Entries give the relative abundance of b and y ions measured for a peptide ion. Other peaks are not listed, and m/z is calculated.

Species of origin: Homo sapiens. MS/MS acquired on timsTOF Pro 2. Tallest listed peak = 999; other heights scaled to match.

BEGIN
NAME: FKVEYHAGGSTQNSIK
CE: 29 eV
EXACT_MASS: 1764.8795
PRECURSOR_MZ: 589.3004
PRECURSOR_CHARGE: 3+
"peak_mz","Abund","ion"
"260.20","224","y2"
"276.17","999","b2"
"347.23","122","y3"
"375.24","133","b3"
"389.21","530","y7++"
"402.71","652","b6++"
"461.27","459","y4"
"495.25","357","b9++"
"504.28","224","b4"
"538.76","693","b10++"
"550.28","989","y11++"
"589.29","683","b11++"
"589.33","245","y5"
"631.81","764","y12++"
"667.34","418","b5"
"696.33","245","y13++"
"745.87","510","y14++"
"777.41","235","y7"
"804.40","235","b6"
"809.91","550","y15++"
"834.43","102","y8"
"891.45","887","y9"
"962.49","683","y10"
"1099.55","112","y11"
"1262.61","122","y12"
END

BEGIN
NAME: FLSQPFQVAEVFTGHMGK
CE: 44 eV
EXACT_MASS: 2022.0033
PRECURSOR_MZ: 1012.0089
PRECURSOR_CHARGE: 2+
"peak_mz","Abund","ion"
"261.16","69","b2"
"335.17","458","y3"
"348.19","229","b3"
"472.23","257","y4"
"476.25","999","b4"
"529.26","423","y5"
"573.30","69","b5"
"630.30","381","y6"
"720.37","250","b6"
"777.37","222","y7"
"848.43","166","b7"
"876.44","208","y8"
"947.50","153","b8"
"1005.48","69","y9"
"1076.52","160","y10"
"1147.58","354","b10"
"1175.59","83","y11"
"1246.65","69","b11"
"1303.65","291","y12"
"1450.71","243","y13"
"1547.77","437","y14"
"1675.83","180","y15"
"1688.84","194","b15"
END

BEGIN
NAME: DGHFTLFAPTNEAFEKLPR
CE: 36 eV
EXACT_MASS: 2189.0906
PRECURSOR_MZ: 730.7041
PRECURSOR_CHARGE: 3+
"peak_mz","Abund","ion"
"272.17","423","y2"
"310.11","999","b3"
"385.26","119","y3"
"395.23","348","y6++"
"430.75","402","y7++"
"457.18","662","b4"
"513.35","500","y4"
"558.23","695","b5"
"602.82","608","y10++"
"642.39","521","y5"
"651.35","565","y11++"
"665.81","109","b12++"
"671.31","250","b6"
"686.86","934","y12++"
"760.40","912","y13++"
"789.46","771","y6"
"816.94","456","y14++"
"818.38","467","b7"
"860.50","109","y7"
"867.46","803","y15++"
"889.42","239","b8"
"989.54","760","y8"
"1087.52","304","b10"
"1103.58","565","y9"
"1204.63","119","y10"
"1301.68","423","y11"
"1372.72","152","y12"
"1401.64","239","b13"
"1519.79","119","y13"
END

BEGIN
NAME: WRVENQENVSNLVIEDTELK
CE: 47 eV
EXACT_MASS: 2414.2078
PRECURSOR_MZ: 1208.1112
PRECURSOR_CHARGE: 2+
"peak_mz","Abund","ion"
"490.29","505","y4"
"571.30","265","b4"
"605.31","999","y5"
"813.40","349","b6"
"946.51","132","y8"
"1155.55","674","b9"
"1356.63","614","b11"
"1469.71","132","b12"
END

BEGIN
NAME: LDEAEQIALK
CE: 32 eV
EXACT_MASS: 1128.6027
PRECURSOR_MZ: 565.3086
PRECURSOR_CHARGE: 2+
"peak_mz","Abund","ion"
"229.12","389","b2"
"260.20","483","y2"
"331.23","537","y3"
"358.16","288","b3"
"429.20","315","b4"
"444.32","389","y4"
"558.24","67","b5"
"572.38","603","y5"
"686.30","355","b6"
"701.42","349","y6"
"772.46","999","y7"
"799.38","67","b7"
"901.50","718","y8"
"1016.53","67","y9"
END